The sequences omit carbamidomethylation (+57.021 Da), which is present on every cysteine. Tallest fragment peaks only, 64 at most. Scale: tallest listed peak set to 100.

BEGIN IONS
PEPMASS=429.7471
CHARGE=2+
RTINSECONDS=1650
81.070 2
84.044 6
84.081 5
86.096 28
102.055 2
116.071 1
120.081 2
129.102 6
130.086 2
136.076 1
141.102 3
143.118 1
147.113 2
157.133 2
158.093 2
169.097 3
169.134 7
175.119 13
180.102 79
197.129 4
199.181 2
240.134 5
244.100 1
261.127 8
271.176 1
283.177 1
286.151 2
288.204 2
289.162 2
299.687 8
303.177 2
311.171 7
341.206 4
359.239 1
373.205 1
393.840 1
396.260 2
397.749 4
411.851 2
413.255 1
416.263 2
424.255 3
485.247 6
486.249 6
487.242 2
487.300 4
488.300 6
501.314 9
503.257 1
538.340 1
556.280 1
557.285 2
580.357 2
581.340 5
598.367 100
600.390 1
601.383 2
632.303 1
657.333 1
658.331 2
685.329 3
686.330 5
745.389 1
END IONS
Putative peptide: LM(+15.99)PAAALR
Match probability: 99%
PTMs: oxidation on M2; Chemical formula: C37H67N11O10S; Monoisotopic mass: 857.4793 Da; Intensity explained: 54%; Source protein: Mitochondrial Rho GTPase (KIW84_061693, A0A9D4W4X0); Measured neutral mass: 857.480 Da; Residues the ladder does not order: none
Ions assigned: 598.367 y6, 86.096 Imm-L/I, 175.119 y1, 501.314 y5, 261.127 b2, 299.687 y6(2+), 311.171 PAAA internal, 240.134 PAA internal, 581.340 y6-NH3, 197.129 b2-CH4SO, 341.206 y7-CH4SO(2+), 397.749 parent-CH4SO(2+), 169.097 PA internal, 424.255 PAAAL internal, 141.102 PA-CO internal, 158.093 y1-NH3, 288.204 y2, 359.239 y3, 413.255 y4-NH3, 373.205 y7(2+), 271.176 y2-NH3
Probably mixed in: RVNDAEIALQR, 3+, precursor 428.91. Ions: 303.177 y2, 416.263 y3, 485.247 b4, 487.300 y4, 556.280 b5, 685.329 b6

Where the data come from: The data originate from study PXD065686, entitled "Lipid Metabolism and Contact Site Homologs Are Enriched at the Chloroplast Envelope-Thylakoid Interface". Material from Lathyrus oleraceus was analysed. Recorded for this sample: material: chloroplast membrane fraction; extract: sucrose gradient membrane fraction, in-gel tryptic digest. The digest was prepared with trypsin. The instrument used was Orbitrap Eclipse.